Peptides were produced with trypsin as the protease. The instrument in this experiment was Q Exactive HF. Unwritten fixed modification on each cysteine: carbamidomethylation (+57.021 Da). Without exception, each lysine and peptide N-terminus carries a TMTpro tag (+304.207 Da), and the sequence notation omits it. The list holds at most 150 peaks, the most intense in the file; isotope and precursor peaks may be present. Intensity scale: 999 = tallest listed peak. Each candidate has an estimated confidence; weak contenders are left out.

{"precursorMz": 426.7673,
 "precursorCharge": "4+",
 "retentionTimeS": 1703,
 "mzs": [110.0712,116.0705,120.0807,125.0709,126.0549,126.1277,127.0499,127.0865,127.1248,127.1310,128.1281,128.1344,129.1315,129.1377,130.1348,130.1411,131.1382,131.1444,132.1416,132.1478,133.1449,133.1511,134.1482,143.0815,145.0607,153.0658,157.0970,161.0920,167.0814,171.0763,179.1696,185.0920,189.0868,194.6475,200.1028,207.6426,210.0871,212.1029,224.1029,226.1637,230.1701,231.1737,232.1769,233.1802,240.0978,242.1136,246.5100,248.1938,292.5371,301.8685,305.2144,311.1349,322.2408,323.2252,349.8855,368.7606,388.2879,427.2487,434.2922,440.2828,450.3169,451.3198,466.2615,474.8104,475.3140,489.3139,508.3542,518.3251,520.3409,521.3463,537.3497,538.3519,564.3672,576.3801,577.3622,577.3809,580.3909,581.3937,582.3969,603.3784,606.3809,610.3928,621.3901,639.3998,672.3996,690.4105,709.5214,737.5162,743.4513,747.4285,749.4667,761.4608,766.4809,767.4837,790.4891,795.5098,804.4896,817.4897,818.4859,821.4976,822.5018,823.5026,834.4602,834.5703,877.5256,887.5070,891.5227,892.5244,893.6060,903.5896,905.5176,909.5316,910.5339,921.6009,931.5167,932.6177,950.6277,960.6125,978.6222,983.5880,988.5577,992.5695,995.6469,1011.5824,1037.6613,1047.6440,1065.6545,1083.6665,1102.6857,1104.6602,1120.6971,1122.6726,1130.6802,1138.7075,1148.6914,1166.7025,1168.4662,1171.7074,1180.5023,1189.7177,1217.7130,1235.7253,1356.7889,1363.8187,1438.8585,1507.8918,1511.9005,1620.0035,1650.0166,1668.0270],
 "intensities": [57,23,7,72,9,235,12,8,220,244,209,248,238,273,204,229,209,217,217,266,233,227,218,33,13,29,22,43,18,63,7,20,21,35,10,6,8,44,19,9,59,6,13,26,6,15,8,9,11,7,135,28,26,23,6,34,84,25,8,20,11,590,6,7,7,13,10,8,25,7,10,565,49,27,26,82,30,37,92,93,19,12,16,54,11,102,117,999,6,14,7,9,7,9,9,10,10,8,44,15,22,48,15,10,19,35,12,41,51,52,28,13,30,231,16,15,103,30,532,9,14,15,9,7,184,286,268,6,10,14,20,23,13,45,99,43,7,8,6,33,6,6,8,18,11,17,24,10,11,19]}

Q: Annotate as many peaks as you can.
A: y1 at 451.3198; y1++ at 226.1637; y2 at 538.3519; y3 at 639.3998; b1 at 737.5162; b2 at 834.5703; b3 at 921.6009; b4 at 978.6222; b5 at 1065.6545; b6 at 1166.7025; y1-NH3 at 434.2922; y2-H2O at 520.3409; y3-H2O at 621.3901; b3-H2O at 903.5896; b4-H2O at 960.6125; b5-H2O at 1047.6440; b6-H2O at 1148.6914; b7-H2O at 1235.7253; a1 at 709.5214; a3 at 893.6060; a4 at 950.6277; a5 at 1037.6613; a6 at 1138.7075; int. SG-H2O at 127.0499; int. SG at 145.0607; int. PS-CO at 157.0970; int. ST-CO at 161.0920; int. PS-H2O at 167.0814; int. ST-H2O at 171.0763; int. PS at 185.0920; int. ST at 189.0868; int. PSG-H2O at 224.1029; int. PSG at 242.1136; whole tag at 305.2144; reporter ion at 126.1277; reporter ion at 127.1248; reporter ion at 127.1310; reporter ion at 128.1281; reporter ion at 128.1344; reporter ion at 129.1315; reporter ion at 129.1377; reporter ion at 130.1348; reporter ion at 130.1411; reporter ion at 131.1382; reporter ion at 131.1444; reporter ion at 132.1416; reporter ion at 132.1478; reporter ion at 133.1449; reporter ion at 133.1511; reporter ion at 134.1482; y2-H2O 13C at 521.3463

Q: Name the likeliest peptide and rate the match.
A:
- KPSGSTSK 99%

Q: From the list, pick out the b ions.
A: b1, b2, b3, b4, b5 and b6.

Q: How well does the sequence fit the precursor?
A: We calculate m/z 426.7673, so the error is +0.1 ppm.

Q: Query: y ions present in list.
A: y1, y2 and y3.